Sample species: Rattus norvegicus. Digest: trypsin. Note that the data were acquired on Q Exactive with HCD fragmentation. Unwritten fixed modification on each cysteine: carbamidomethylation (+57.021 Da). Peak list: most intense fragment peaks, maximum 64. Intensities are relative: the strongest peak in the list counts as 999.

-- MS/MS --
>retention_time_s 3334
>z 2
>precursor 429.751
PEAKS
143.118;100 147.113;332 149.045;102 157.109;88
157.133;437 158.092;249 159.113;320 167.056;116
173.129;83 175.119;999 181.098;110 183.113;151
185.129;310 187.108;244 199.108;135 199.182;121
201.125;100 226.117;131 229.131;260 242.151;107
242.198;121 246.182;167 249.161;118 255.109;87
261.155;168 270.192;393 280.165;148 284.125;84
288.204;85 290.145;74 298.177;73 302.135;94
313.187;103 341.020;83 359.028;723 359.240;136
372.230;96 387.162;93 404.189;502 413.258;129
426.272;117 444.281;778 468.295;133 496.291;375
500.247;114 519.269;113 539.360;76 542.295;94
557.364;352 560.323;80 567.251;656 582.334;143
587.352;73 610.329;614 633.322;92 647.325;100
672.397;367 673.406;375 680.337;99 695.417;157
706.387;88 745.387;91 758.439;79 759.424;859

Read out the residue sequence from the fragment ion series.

Taking the precursor at m/z 429.751 with its charge of 2+, we get a neutral mass of 857.487 Da.

The y ladder begins at 19.018 (water plus a proton) and is read from the C-terminus:
y1 147.113: +128.095 = K
y2 246.182: +99.069 = V
y4 444.281: +198.099 = perhaps P + T (order unknown)
y5 557.364: +113.083 = L/I
y6 672.397: +115.033 = perhaps D
y7 759.424: +87.027 = S
The last y ion falls 99.07 short of MH+, which corresponds to V

b ions: N-terminus first, starting mass one proton (1.007):
b2 187.108: +186.101 = perhaps S + V (order unknown)
b3 302.135: +115.027 = perhaps D

These singly charged ions give only part of the sequence: VS[gap 115.027]L[gap 198.099]VK. L = Leu or Ile.

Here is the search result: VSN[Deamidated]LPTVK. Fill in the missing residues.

115.027 Da is N[Deamidated], whose residues add up to 115.027.
198.099 Da is PT, whose residues add up to 198.100.
The peptide's calculated mass is 857.486 Da.

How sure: 99%
Fragment assignments: y1 147.113, a2 159.113, b2 187.108, y2 246.182, int PTV-18 280.165, b3-18 284.125, int PTV 298.177, b3 302.135, y4-18 426.272, y4 444.281, y5-18 539.360, y5 557.364, y6 672.397, y7 759.424